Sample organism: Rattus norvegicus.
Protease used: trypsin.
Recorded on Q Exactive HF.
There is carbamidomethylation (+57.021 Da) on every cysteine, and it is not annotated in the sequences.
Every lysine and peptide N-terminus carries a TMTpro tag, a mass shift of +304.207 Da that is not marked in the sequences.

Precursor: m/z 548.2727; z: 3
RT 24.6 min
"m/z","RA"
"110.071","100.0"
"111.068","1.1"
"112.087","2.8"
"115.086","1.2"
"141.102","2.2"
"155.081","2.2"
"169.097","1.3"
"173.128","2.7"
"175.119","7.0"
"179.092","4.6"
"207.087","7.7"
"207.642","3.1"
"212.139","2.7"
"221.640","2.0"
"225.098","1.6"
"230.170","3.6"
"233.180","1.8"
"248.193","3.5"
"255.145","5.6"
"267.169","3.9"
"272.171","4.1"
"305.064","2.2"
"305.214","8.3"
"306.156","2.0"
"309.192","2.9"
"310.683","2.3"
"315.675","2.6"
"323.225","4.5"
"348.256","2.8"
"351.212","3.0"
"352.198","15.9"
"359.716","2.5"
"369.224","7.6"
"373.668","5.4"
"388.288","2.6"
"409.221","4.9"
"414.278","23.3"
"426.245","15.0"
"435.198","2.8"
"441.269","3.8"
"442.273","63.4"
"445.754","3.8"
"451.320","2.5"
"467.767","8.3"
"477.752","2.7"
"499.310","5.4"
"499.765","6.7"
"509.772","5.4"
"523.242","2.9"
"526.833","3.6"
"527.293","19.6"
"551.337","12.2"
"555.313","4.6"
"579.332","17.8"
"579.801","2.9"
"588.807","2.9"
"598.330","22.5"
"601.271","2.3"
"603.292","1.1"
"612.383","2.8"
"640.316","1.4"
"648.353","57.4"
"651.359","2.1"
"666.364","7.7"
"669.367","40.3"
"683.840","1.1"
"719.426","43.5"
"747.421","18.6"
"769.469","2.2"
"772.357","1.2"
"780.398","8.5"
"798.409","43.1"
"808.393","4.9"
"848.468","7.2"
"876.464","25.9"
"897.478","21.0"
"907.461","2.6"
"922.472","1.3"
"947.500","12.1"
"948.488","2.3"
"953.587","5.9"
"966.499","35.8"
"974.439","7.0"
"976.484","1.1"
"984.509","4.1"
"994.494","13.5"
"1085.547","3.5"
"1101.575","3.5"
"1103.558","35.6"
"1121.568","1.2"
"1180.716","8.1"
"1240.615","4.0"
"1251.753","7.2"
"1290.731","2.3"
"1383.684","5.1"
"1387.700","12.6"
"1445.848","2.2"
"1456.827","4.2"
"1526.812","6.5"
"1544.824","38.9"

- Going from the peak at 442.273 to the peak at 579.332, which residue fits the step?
  The gap equals 137.059 and corresponds to histidine (H), which has a residue mass of 137.059.

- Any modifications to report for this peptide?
  Yes. Reportable: phosphorylation on S3.

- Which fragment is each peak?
  110.071 [immonium H]; 112.087 [immonium R-NH3]; 155.081 [GP internal]; 175.119 [y1]; 221.640 [b1^2]; 255.145 [y2-NH3]; 272.171 [y2]; 305.064 [HS(+79.97) internal]; 305.214 [cleaved tag]; 351.212 [y3-H2O]; 352.198 [y3-NH3]; 369.224 [y3]; 373.668 [b3^2]; 409.221 [y4-NH3]; 414.278 [a1]; 426.245 [y4]; 442.273 [b1]; 509.772 [b7-H3PO4^2]; 523.242 [b6^2]; 527.293 [y5]; 551.337 [a2]; 579.332 [b2]; 588.807 [b9-H3PO4^2]; 598.330 [y6]; 601.271 [y11^2]; 648.353 [b3-H3PO4]; 651.359 [y7-H2O]; 669.367 [y7]; 747.421 [b4-H3PO4]; 780.398 [y8-H2O]; 798.409 [y8]; 876.464 [b5-H3PO4]; 897.478 [y9]; 947.500 [b6-H3PO4]; 966.499 [y10-H3PO4]; 974.439 [b5]; 1103.558 [y11-H3PO4]

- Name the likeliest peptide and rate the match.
  1. HHS(+79.97)VEAATGPPR	99%

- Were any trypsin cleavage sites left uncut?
  No site was missed.

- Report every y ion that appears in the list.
  y1, y2, y3, y4, y5, y6, y7, y8, y9 and y11.

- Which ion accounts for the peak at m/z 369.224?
  The identity of the m/z 369.224 peak is y3: the last 3 residues (PPR), charge 1+.